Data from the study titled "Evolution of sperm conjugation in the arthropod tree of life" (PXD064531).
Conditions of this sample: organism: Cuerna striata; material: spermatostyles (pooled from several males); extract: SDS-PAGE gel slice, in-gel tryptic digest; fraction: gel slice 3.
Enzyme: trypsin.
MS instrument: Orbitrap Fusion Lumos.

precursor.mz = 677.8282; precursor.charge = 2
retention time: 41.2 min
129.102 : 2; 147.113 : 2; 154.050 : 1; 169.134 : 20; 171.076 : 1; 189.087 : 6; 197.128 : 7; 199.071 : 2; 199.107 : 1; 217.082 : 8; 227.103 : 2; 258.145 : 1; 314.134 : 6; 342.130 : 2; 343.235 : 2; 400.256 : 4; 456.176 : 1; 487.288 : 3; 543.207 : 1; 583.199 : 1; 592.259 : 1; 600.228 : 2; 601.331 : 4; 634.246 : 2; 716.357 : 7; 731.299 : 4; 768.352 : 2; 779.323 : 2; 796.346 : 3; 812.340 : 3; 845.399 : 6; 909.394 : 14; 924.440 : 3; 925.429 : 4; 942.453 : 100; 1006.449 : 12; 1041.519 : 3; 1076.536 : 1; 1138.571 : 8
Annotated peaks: [(147.113, "y1"), (343.235, "y3"), (400.256, "y4"), (487.288, "y5"), (601.331, "y6"), (716.357, "y7"), (845.399, "y8"), (942.453, "y9"), (1041.519, "y10"), (1138.571, "y11"), (217.082, "b2"), (314.134, "b3"), (129.102, "y1-18"), (924.440, "y9-18"), (925.429, "y9-17"), (199.071, "b2-18"), (189.087, "a2"), (169.134, "PV-28 internal"), (197.128, "PV internal"), (199.107, "EP-28 internal"), (227.103, "EP internal"), (342.130, "PED internal"), (543.207, "PEDNS internal"), (600.228, "PEDNSG internal")]
Proposed peptide: SEPVPEDNSGPVK (confident, 99%)
Formula: C57H91N15O23
Monoisotopic mass: 1353.6412 Da
Precursor mass error: +0.5 ppm
Bond coverage: 10 of 12
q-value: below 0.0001
Neutral mass: 1353.642 Da
Residues whose order the peaks leave open: S1-E2, P11-V12
Apparently also in the isolation window: ESMPPGYSNDEK [z=2] - y5 592.259, y7 812.340, y8 909.394, y9 1006.449